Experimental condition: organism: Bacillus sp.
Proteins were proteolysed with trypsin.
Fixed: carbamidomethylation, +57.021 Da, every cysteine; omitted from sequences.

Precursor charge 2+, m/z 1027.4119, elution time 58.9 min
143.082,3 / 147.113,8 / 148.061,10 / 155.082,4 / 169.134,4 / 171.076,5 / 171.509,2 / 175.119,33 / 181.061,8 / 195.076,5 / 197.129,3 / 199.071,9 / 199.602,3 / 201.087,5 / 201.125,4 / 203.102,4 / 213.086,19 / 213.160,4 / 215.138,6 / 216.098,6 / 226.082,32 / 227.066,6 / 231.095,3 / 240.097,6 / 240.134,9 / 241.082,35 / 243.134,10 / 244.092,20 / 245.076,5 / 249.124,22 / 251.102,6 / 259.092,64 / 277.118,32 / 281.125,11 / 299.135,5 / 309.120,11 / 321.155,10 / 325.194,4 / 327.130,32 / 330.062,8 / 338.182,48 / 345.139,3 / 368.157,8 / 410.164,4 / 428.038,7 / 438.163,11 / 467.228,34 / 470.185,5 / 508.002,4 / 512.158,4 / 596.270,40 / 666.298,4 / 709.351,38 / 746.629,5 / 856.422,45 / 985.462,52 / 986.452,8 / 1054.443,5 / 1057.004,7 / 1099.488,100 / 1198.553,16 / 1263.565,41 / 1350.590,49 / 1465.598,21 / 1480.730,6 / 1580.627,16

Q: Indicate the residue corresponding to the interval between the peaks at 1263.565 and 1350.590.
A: Observed 87.025, residue mass 87.032, matched to serine (S).

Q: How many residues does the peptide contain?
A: The peptide has 16 residues.

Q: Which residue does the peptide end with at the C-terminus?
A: That is arginine (R).

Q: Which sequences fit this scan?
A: {"ENTEDDSYDEFLEEYR": "high"}

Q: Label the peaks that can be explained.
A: {"y1": 175.119, "TE-28 internal": 203.102, "TE-18 internal": 213.086, "LE-28 internal": 215.138, "a2": 216.098, "b2-18": 226.082, "b2-17": 227.066, "TE internal": 231.095, "EE-18 internal": 241.082, "LE internal": 243.134, "b2": 244.092, "ED internal": 245.076, "EF-28 internal": 249.124, "SY internal": 251.102, "EE internal": 259.092, "EF internal": 277.118, "y2-17": 321.155, "b3-18": 327.130, "y2": 338.182, "b3": 345.139, "y3": 467.228, "y4": 596.270, "y5": 709.351, "y6": 856.422, "y7": 985.462, "y9": 1263.565, "y10": 1350.590, "y11": 1465.598, "y12": 1580.627}

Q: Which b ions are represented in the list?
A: b2 and b3.